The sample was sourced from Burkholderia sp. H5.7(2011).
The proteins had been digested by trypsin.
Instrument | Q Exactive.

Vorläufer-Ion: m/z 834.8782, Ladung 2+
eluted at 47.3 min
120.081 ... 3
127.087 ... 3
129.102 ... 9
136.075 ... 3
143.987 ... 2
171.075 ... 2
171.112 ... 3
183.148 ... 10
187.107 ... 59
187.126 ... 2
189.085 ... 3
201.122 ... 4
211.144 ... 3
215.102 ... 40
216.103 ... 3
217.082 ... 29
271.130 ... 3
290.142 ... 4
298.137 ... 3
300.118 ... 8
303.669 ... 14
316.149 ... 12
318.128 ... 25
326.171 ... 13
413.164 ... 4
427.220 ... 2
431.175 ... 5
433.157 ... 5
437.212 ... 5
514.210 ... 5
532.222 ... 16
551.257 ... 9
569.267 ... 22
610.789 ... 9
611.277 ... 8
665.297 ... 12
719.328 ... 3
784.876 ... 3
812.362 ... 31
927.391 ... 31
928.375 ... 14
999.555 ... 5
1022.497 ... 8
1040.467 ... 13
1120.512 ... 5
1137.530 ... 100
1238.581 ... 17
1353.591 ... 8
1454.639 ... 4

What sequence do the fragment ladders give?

From precursor m/z 834.8782 and charge 2+, the neutral mass comes to 1667.742 Da.

The y-ion series, read from the C-terminus, with a start of 19.018 (water plus a proton):
y2 290.142: +271.124 = a gap that could be D + R
y3 437.212: +147.070 = F
y4 551.257: +114.045 = N
y5 665.297: +114.040 = N
y6 812.362: +147.065 = F
y7 927.391: +115.029 = D
y8 1040.467: +113.076 = L/I
y9 1137.530: +97.063 = P
y10 1238.581: +101.051 = T
y11 1353.591: +115.010 = D
y12 1454.639: +101.048 = T
Final y -> MH+: 214.11 = a gap that could be D + V

The b ions, taken from the N-terminus, build up from a proton (1.007):
b2 215.102: +214.095 = a gap that could be D + V
b3 316.149: +101.047 = T
b4 431.175: +115.026 = D
b5 532.222: +101.047 = T

What the steps support is [214.095 Da]TDTPLDFNNF[271.124 Da]; they leave the rest open. Any L could be I.

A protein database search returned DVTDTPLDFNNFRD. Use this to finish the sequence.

214.095 = DV (calculated 214.095)
271.124 = RD (calculated 271.128)
The whole peptide comes to 1667.743 Da, against 1667.742 measured.

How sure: 0.99
Peak assignments: 120.081 [immonium F]; 183.148 [int(PL-28)]; 187.107 [a2]; 189.085 [int(TD-28)]; 201.122 [int(VT)]; 211.144 [int(PL)]; 215.102 [b2]; 217.082 [int(TD)]; 290.142 [y2]; 298.137 [b3-18]; 300.118 [int(TDT-18)]; 316.149 [b3]; 318.128 [int(TDT)]; 326.171 [int(PLD)]; 413.164 [b4-18]; 427.220 [int(DTPL)]; 431.175 [b4]; 437.212 [y3]; 514.210 [b5-18]; 532.222 [b5]; 551.257 [y4]; 569.267 [y9^2+]; 610.789 [y10-18^2+]; 665.297 [y5]; 812.362 [y6]; 927.391 [y7]; 1040.467 [y8]; 1120.512 [y9-17]; 1137.530 [y9]; 1238.581 [y10]; 1353.591 [y11]; 1454.639 [y12]